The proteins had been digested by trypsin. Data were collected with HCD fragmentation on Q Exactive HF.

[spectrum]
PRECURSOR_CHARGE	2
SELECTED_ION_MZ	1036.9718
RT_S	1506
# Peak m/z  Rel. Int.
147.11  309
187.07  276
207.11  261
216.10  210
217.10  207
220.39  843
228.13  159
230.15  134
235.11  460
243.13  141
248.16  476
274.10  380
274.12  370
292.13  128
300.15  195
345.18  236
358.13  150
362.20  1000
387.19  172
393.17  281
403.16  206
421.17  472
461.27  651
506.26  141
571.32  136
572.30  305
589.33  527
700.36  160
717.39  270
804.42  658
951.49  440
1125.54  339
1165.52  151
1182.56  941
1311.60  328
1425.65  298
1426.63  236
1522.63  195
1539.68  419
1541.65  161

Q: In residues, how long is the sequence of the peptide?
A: The peptide is 18 residues long.

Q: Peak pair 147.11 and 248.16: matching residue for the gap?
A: Gap: 101.05 | Match: threonine (T) | Residue mass: 101.05

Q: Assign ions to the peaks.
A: y1 147.11; y2 248.16; y3 362.20; y4 461.27; y5 589.33; y6 717.39; y7 804.42; y8 951.49; y9 1125.54; y10 1182.56; y11 1311.60; y12 1425.65; y13 1539.68; b2 235.11; b3 292.13; b4 421.17; y2-18 230.15; y3-17 345.18; y5-18 571.32; y5-17 572.30; y6-17 700.36; y10-17 1165.52; b2-18 217.10; b3-18 274.12; b4-18 403.16; a2 207.11; a4 393.17; internal-GE 187.07; internal-SQ 216.10; internal-LN 228.13; internal-EL 243.13; internal-SGE 274.10; internal-GEL 300.15; internal-NNE 358.13; internal-SGEL 387.19

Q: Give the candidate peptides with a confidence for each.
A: FSGELNNEGC(+71.04)FSQQVNTK
Confidence: probable

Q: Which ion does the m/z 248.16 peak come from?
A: It is y2 at m/z 248.16: the last 2 residues (TK), charge 1+.

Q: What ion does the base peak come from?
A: m/z 362.20 is labelled y3, which refers to the last 3 residues (NTK), charge 1+.

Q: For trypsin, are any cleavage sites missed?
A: Zero missed sites.

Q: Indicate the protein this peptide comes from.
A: Alpha-2-macroglobulin (A2M, Q7SIH1, Bos taurus), residues 290 to 307.